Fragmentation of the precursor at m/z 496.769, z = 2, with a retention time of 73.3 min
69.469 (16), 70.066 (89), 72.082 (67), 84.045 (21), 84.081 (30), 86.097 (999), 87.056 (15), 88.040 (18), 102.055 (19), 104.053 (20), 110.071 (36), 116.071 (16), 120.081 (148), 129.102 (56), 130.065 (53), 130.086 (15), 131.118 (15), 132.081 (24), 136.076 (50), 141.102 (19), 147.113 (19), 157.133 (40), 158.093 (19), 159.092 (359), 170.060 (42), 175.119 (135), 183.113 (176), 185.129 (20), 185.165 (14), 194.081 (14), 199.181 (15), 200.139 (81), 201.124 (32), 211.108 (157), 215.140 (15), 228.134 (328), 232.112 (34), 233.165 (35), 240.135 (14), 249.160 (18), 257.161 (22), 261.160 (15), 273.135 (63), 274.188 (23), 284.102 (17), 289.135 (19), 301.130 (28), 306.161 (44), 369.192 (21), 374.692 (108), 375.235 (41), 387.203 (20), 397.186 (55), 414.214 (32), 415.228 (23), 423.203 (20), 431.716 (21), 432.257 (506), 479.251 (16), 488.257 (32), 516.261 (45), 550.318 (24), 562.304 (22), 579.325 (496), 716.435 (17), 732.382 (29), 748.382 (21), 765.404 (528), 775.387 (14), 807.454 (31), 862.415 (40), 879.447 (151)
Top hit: LNWFGTVR
ID confidence: 99%
Chemical formula: C47H69N13O11 | Bonds covered: 7 of 7 | Measured neutral mass: 991.523 Da
What each peak is: 72.08 = Imm-V | 86.10 = Imm-L/I | 87.06 = Imm-N | 120.08 = Imm-F | 158.09 = y1-NH3 | 159.09 = Imm-W | 175.12 = y1 | 183.11 = internal-TV-H2O | 200.14 = a2 | 201.12 = internal-TV | 211.11 = b2-NH3 | 228.13 = b2 | 257.16 = y2-NH3 | 273.14 = internal-NW-CO | 274.19 = y2 | 301.13 = internal-NW | 374.69 = y6-NH3(2+) | 375.24 = y3 | 397.19 = b3-NH3 | 414.21 = b3 | 415.23 = y4-NH3 | 431.72 = y7-NH3(2+) | 432.26 = y4 | 488.26 = prec-NH3(2+) | 562.30 = y5-NH3 | 579.33 = y5 | 748.38 = y6-NH3 | 765.40 = y6 | 862.42 = y7-NH3 | 879.45 = y7

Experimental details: The sample under study is from Methylocystis hydrogenophila. Sample details: strain: SC2; material: cells. Proteins were digested with trypsin. The measurements were made on Q Exactive.